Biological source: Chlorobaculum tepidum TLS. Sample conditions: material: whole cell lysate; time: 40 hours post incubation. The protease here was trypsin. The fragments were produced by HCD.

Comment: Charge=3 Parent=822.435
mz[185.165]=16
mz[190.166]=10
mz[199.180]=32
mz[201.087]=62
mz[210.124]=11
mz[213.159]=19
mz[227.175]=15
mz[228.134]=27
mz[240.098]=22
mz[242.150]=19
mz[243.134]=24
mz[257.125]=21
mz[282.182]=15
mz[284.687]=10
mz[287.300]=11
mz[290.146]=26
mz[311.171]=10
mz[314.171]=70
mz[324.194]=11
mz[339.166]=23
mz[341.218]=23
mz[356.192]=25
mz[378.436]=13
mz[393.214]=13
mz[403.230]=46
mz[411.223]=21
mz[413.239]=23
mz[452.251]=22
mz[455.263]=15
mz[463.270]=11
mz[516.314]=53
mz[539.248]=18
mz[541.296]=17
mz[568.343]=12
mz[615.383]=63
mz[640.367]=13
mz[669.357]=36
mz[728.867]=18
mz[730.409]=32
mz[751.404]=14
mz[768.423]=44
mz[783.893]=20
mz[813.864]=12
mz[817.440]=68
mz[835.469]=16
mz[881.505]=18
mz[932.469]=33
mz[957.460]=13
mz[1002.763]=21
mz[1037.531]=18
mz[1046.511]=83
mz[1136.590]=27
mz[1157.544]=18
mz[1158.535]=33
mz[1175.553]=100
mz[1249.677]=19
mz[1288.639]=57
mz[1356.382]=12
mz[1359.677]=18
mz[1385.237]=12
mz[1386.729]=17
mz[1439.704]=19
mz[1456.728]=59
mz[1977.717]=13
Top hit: AELVQQVIQPALENDSDVILDR
Reliability: 0.99
Elemental formula: C106H177N29O38 | Share of listed intensity explained: 77% | Cleavages seen: 19 of 21 | Taxon: Chlorobaculum tepidum | Precursor neutral mass: 2464.283 Da | Order not shown by the fragments: A1-E2, D21-R22
Assigned peaks: 185.165 is int(LV-28) | 199.180 is int(IL-28) | 201.087 is b2 | 213.159 is int(LV) | 227.175 is int(IL) | 228.134 is int(VQ) | 242.150 is int(IQ) | 243.134 is int(EL) | 257.125 is int(QQ) | 282.182 is int(PAL) | 290.146 is y2 | 314.171 is b3 | 341.218 is int(LVQ) | 356.192 is int(VQQ) | 403.230 is y3 | 411.223 is int(PALE) | 413.239 is b4 | 455.263 is int(VQQV) | 516.314 is y4 | 541.296 is b5 | 615.383 is y5 | 669.357 is b6 | 728.867 is y13(2+) | 730.409 is y6 | 751.404 is b7-17 | 768.423 is b7 | 783.893 is y14-18(2+) | 817.440 is y7 | 881.505 is b8 | 932.469 is y8 | 1046.511 is y9 | 1157.544 is y10-18 | 1158.535 is y10-17 | 1175.553 is y10 | 1288.639 is y11 | 1359.677 is y12 | 1439.704 is y13-17 | 1456.728 is y13